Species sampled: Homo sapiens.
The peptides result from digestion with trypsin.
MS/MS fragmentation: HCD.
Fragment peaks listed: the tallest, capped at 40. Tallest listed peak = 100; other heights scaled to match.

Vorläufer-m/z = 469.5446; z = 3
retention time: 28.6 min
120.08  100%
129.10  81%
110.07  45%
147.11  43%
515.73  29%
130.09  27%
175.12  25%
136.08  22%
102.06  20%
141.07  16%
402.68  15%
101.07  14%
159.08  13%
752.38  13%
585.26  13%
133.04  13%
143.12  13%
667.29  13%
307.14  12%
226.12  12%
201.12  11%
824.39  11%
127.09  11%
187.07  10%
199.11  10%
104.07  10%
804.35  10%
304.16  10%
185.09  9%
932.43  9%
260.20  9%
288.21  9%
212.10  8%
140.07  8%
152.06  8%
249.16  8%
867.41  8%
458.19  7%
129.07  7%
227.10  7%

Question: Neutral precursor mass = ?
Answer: 1405.612 Da, found by subtracting 1.00728 from the m/z and multiplying the difference by 3.

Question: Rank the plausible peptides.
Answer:
1) QTFPEHC[Carbamidomethyl]SLC[Carbamidomethyl]K (firm)

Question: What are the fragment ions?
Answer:
101.07,a1
102.06,imm. E
110.07,imm. H
120.08,imm. F
129.10,y1-H2O
130.09,y1-NH3
133.04,imm. C(cam)
147.11,y1
199.11,PE-CO internal
201.12,SL internal
212.10,b2-H2O
227.10,PE internal
307.14,y2
402.68,y6++
458.19,y7-H2O++
515.73,y8++
667.29,y5
804.35,y6

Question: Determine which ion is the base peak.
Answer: That's imm. F at m/z 120.08, in other words the immonium ion of phenylalanine.

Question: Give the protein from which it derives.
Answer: General transcription factor 3C polypeptide 4 (GTF3C4, Q9UKN8), residues 741 to 751.